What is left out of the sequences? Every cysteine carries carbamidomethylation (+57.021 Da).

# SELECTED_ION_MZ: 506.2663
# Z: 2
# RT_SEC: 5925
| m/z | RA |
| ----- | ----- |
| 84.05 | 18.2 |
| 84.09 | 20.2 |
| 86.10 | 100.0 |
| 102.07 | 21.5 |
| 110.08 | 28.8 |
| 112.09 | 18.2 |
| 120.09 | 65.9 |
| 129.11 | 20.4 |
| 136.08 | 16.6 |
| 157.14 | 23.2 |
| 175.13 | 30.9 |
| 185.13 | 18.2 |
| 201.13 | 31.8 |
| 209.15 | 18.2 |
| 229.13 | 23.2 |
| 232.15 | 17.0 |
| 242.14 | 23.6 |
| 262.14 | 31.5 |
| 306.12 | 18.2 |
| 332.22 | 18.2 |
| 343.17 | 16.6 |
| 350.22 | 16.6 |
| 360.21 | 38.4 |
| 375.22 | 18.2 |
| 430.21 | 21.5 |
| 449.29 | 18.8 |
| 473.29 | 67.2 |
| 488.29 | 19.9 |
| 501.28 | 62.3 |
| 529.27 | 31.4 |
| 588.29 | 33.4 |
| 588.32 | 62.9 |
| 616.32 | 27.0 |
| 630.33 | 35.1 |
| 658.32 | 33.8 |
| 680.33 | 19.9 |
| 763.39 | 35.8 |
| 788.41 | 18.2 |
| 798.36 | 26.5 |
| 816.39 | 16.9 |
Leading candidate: LAFSM(+15.99)AIDK
Estimated confidence: 0.90
Competing matches: none
Modified residues: oxidation on M5; Error: +7.3 ppm; Cleavages seen: 4 of 8; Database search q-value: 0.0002; Precursor neutral mass: 1010.518 Da; Stretches of unproven order: L1-A2, S4-A6, D8-K9
Ions assigned:
| m/z | ion |
|---|---|
| 185.13 | b2 |
| 262.14 | y2 |
| 375.22 | y3 |
| 680.33 | y6 |

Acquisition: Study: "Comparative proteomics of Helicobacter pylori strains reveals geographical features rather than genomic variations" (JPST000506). Proteolysis: trypsin.